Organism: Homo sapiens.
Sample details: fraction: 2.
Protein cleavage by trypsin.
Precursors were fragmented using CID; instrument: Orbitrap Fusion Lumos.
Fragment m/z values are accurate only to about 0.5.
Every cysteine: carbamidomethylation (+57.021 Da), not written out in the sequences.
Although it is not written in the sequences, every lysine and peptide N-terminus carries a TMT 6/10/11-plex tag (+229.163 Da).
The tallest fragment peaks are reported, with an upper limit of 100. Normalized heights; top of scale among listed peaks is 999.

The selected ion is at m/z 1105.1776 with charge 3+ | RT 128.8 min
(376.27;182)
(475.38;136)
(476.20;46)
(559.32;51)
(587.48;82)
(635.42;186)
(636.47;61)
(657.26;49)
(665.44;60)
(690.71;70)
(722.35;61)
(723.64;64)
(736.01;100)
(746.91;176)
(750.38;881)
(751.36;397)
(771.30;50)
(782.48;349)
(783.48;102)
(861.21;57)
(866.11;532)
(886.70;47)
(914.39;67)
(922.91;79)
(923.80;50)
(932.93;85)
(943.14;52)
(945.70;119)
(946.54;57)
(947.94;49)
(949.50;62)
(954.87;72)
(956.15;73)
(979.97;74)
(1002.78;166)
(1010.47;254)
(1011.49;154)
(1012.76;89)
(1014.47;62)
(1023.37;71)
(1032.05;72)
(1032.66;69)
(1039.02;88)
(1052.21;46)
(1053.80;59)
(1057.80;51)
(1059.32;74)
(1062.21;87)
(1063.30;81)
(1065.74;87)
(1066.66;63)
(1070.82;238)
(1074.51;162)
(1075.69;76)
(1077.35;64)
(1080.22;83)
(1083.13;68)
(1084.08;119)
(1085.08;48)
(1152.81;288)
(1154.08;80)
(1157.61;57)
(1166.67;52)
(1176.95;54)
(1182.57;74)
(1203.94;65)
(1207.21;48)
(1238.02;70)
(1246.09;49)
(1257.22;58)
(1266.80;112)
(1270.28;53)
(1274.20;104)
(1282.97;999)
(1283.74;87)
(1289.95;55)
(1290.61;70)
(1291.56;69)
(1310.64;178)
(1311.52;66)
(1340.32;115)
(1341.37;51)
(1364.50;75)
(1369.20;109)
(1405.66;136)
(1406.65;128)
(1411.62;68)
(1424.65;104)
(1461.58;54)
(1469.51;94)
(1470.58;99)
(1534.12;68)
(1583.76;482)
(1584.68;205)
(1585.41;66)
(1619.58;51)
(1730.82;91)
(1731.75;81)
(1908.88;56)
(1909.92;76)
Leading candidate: GNWYPYN[Deamidated]GQCLPDIDSEEYFCVK
Match probability: 90%
Competing matches: none in contention
Monoisotopic mass: 3312.5149 Da | Precursor error: -1.2 ppm | Bonds covered: 14 of 22 | Protein's organism: Homo sapiens | Measured neutral mass: 3312.511 Da
Peak assignments: y1+ at 376.27, y2+ at 475.38, y2+ isotope at 476.20, a3+ at 559.32, b3+ at 587.48, y3+ at 635.42, y3+ isotope at 636.47, b10++ at 736.01, b4+ at 750.38, b4+ isotope at 751.36, y4+ at 782.48, y4+ isotope at 783.48, y12++ at 866.11, y14++ at 1002.78, b6+ at 1010.47, b6+ isotope at 1011.49, b15++ at 1012.76, y6+ at 1074.51, y6+ isotope at 1075.69, y17++ at 1152.81, b8+ at 1182.57, b19++ at 1266.80, y19++ at 1282.97, y8+ at 1290.61, y8+ isotope at 1291.56, b9+ at 1310.64, b9+ isotope at 1311.52, b20++ at 1340.32, y9+ at 1405.66, y9+ isotope at 1406.65, b22++ at 1469.51, b10+ at 1470.58, b11+ at 1583.76, b11+ isotope at 1584.68, y12+ at 1730.82, y12+ isotope at 1731.75, b14+ at 1908.88, b14+ isotope at 1909.92